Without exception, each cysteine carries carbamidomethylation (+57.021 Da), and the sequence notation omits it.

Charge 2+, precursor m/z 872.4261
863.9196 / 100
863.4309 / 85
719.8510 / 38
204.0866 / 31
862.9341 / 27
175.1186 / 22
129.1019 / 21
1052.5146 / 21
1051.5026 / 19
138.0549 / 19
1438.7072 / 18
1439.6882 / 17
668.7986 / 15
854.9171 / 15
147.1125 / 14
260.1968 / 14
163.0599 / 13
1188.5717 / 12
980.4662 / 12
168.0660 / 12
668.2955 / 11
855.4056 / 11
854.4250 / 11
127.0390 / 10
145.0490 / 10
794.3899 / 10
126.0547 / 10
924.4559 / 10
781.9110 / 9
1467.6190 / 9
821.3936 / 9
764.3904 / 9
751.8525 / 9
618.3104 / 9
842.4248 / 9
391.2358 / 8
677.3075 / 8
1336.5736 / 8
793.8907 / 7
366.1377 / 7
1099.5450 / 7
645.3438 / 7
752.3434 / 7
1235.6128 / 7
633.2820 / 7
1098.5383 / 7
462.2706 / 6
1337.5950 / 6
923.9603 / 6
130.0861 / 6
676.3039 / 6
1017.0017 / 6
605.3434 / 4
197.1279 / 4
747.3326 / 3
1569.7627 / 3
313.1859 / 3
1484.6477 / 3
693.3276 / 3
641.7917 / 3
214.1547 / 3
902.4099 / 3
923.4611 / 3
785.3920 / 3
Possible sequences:
- QLANEHATDSTNAMIK (confidence 0.90)
Monoisotopic mass: 1742.8257 Da
Share of listed intensity explained: 51%
Backbone bonds with an ion: 10 of 15
Order taken from the database: Q1-L2, N4-E5, T8-D9, S10-N12
Peak assignments:
129.1019 → y(1)-H2O
130.0861 → y(1)-NH3
147.1125 → y(1)
214.1547 → a(2)
260.1968 → y(2)
313.1859 → b(3)
391.2358 → y(3)
462.2706 → y(4)
633.2820 → b(12)-NH3^2
641.7917 → b(12)^2
668.2955 → b(13)-H2O^2
668.7986 → b(13)-NH3^2
676.3039 → b(6)-NH3
677.3075 → b(13)^2
693.3276 → b(6)
747.3326 → b(7)-NH3
751.8525 → y(14)^2
764.3904 → y(7)
863.4309 → prec-H2O^2
863.9196 → prec-NH3^2
980.4662 → y(9)
1051.5026 → y(10)
1052.5146 → y(10) isotope
1188.5717 → y(11)
1336.5736 → b(13)-NH3
1467.6190 → b(14)-NH3
1484.6477 → b(14)

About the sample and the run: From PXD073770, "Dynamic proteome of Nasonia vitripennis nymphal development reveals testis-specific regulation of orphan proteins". Sample origin: Nasonia vitripennis. Protease used: trypsin. The measurements were made on Q Exactive HF.